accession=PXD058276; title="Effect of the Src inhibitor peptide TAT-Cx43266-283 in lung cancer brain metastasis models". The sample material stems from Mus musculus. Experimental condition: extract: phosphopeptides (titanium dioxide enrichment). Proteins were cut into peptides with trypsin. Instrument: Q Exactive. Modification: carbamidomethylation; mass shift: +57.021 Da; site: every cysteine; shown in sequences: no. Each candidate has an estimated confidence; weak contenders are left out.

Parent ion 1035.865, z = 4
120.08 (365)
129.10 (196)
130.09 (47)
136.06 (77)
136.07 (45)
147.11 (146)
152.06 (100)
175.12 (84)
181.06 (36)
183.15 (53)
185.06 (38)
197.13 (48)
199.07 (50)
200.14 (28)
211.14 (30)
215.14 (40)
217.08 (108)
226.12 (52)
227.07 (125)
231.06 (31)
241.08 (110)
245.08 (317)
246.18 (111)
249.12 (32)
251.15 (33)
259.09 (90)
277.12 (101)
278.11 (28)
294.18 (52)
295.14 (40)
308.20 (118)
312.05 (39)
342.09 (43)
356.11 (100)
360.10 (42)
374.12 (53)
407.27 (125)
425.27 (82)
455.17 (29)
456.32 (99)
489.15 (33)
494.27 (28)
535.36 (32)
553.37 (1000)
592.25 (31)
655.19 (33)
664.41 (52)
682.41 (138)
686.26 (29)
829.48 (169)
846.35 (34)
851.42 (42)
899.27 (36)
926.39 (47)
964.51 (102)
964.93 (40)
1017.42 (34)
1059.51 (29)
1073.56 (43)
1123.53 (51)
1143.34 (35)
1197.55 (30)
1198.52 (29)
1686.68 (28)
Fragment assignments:
y1 +K 147.11
y2 +V 246.18
y4 +PI 456.32
y5 +P 553.37
y6 +E 682.41
y7 +F 829.48
y9 +DE 1073.56
b5 655.19
b7 +ED 899.27
b9 +ED 1143.34
y1-H2O 129.10
y1-NH3 130.09
y6-H2O 664.41
b6-H3PO4 686.26
int. PI-CO 183.15
int. PI 211.14
int. ED-CO 217.08
int. ED-H2O 227.07
int. DD 231.06
int. EE-H2O 241.08
int. ED 245.08
int. EF-CO 249.12
int. EE 259.09
int. EF 277.12
int. PPI 308.20
int. DED-H2O 342.09
int. EDE-H2O 356.11
int. DED 360.10
int. EDE 374.12
int. PPIV 407.27
imm F 120.08
Peptide matches: {"KEDS[Phospho]DEDEDEEDEDDSDEDEDDEEEDEFEPPIVK": 0.90}
Formula: C161H231N36O90P; Explained intensity: 73%; Protein: Nucleolin (Ncl, P09405); Taxon: Mus musculus; Precursor neutral mass: 4139.431 Da